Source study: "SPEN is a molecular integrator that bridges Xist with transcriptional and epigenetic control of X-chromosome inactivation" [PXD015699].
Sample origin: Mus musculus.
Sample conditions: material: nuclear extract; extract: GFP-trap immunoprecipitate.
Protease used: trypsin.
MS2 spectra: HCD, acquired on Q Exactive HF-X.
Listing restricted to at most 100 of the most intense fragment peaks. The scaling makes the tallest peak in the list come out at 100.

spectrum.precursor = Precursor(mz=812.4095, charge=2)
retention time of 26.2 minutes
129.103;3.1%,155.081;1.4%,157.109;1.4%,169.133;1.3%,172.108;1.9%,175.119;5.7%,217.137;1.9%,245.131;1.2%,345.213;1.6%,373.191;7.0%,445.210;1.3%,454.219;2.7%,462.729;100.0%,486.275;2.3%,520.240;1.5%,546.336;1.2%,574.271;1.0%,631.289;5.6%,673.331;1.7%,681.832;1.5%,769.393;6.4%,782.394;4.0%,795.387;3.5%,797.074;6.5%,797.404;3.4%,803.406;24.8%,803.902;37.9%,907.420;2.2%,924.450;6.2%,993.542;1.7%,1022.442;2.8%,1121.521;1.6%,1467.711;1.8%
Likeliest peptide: LMQLVDHRGGGGGGGGR - near certain, 99%
Modified residues: none | Chemical formula: C65H110N26O21S | Calculated monoisotopic mass: 1622.8060 Da | Matched intensity: 84% | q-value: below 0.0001 | Precursor neutral mass: 1622.804 Da | Order taken from the database: L1-M2, H7-R8
Fragment annotation: 157.109 = y1-H2O, 175.119 = y1, 217.137 = a2, 245.131 = b2, 373.191 = b3, 454.219 = y11-NH3++, 462.729 = y11++, 486.275 = b4, 520.240 = y12++, 574.271 = y8, 631.289 = y9, 681.832 = y15-NH3++, 803.406 = parent-H2O++, 803.902 = parent-NH3++, 907.420 = y11-NH3, 924.450 = y11, 993.542 = b8, 1022.442 = y12-NH3, 1121.521 = y13-NH3